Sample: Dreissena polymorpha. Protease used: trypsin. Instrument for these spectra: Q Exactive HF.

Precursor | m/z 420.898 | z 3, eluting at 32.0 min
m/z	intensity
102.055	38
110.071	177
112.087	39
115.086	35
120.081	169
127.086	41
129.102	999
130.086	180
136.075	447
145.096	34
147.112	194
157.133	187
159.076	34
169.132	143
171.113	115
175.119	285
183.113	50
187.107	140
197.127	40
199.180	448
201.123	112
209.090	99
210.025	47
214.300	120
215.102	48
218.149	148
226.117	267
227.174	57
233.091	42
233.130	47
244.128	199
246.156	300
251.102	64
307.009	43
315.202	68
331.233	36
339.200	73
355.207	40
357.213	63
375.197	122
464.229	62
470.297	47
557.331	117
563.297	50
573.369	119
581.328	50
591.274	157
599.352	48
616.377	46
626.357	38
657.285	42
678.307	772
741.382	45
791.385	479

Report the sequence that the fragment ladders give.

From precursor m/z 420.898 and charge 3+, the neutral mass comes to 1259.672 Da.

y ions in order from the C-terminus, measured from water plus a proton (19.018):
y1 175.119: +156.101 = R
y2 246.156: +71.037 = A
y3 375.197: +129.041 = E
y5 591.274: +216.077 = a gap, perhaps D + T, or E + S
y6 678.307: +87.033 = S
y7 791.385: +113.078 = L/I
Interval from the last y ion to the full peptide (MH+): 469.29 = residues not identified by this step

b ladder, read from the N-terminal end, beginning with a proton (1.007):
b2 227.174: +226.167 = a gap consistent with L/I + L/I
b4 470.297: +243.123 = a gap, perhaps D + K, or R + S

Putting the steps together: {226.167}{243.123}LS{216.077}EAR. This is not a full sequence. Any L could be I.

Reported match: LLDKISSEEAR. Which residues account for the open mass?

226.167: LL, 226.168 by calculation
243.123: DK, 243.122 by calculation
216.077: SE, 216.075 by calculation
Total: 1259.672 Da calculated, 1259.672 Da from the precursor.

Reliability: 0.99
Fragment matches:
ion	m/z
imm E	102.055
imm R-NH3	112.087
y1	175.119
a2	199.180
b2	227.174
y2	246.156
int LDK	357.213
y3	375.197
b4	470.297
y5	591.274
y6	678.307
y7	791.385